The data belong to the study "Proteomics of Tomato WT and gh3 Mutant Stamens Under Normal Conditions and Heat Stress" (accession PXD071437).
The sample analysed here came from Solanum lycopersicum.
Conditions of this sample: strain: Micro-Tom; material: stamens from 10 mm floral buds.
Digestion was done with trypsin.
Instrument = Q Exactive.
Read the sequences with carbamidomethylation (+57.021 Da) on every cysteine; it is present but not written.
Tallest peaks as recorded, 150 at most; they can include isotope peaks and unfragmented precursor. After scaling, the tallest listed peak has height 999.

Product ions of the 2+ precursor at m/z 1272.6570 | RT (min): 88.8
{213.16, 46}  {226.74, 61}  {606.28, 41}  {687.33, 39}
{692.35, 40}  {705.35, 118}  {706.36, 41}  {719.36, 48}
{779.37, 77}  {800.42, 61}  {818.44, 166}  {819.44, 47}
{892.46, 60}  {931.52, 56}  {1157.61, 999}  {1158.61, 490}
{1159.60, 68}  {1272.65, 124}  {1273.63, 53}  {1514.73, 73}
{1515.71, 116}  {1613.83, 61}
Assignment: VILSEFEIVNQDPPALSDESITK
Assignment confidence: probable
Modified residues: none | Elemental formula: C113H182N26O40 | Monoisotopic mass: 2543.3007 Da | Precursor error: -0.5 ppm | Matched intensity: 82% | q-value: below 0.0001 | Protein's organism: Solanum lycopersicum | Precursor neutral mass: 2543.299 Da | Order not shown by the fragments: V1-I2, L3-E7, N10-D12, P13-A15, D18-K23
Peak annotations: 1157.61 is y11; 1158.61 is y11 iso1; 818.44 is b7; 1272.65 is prec++; 779.37 is y7; 1514.73 is y14; 1159.60 is y11 iso2; 1613.83 is y15; 800.42 is b7-H2O; 892.46 is y8; 931.52 is b8; 819.44 is b7 iso1; 213.16 is b2; 692.35 is y6